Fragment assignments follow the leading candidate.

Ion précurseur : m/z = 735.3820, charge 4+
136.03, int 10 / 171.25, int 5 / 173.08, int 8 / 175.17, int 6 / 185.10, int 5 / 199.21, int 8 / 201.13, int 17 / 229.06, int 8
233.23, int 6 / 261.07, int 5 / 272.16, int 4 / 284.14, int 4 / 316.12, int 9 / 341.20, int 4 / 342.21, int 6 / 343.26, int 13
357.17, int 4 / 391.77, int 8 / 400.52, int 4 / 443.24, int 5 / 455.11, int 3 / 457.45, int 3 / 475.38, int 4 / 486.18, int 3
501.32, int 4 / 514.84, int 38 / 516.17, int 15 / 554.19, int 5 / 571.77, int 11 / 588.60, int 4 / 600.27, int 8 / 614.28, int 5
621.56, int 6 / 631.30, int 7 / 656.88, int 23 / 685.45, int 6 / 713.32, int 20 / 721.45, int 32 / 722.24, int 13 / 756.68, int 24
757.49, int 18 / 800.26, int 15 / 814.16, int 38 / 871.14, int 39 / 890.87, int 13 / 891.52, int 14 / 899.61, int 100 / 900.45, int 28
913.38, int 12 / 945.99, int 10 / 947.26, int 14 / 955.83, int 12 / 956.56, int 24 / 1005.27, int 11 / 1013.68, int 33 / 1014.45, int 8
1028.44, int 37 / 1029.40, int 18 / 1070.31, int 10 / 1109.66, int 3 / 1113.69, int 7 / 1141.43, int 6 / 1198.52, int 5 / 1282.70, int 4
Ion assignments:
ion	m/z
y(1) +R	175.17
y(2) +P	272.16
y(4) +ML	516.17
y(5) +D	631.30
y(5) 2+	316.12
y(12) 2+	721.45
y(13) 2+ +A	756.68
y(15) 2+ +NN	871.14
y(16) 2+ +G	899.61
y(18) 2+ +DL	1013.68
y(19) 2+ +L	1070.31
y(20) 2+ +S	1113.69
b(4)	486.18
b(5) +N	600.27
b(6) +I	713.32
b(6) 2+	357.17
b(7) +S	800.26
b(7) 2+	400.52
b(8) +L	913.38
b(9) +D	1028.44
b(9) 2+	514.84
b(10) +L	1141.43
b(11) +G	1198.52
y(5)-NH3	614.28
y(9) 2+ or b(10) 2+	571.77
b(12) 2+ or y(11) 2+	656.88
y(14) 2+ or b(15) 2+	814.16
y(17) 2+ or b(18) 2+	955.83
Suggested sequence: VN(deam)RDNISLDLGNNAEAVILREDMLPR, probability 0.80 / VNRDN(deam)ISLDLGNNAEAVILREDMLPR, probability 0.15
Too few site-determining ions to place the modification firmly.
Observed mass: 2937.499 Da

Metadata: Enzyme: trypsin. The spectra come from Orbitrap Fusion, and fragmentation was by HCD. MS2 resolution: low (0.5 m/z tolerance).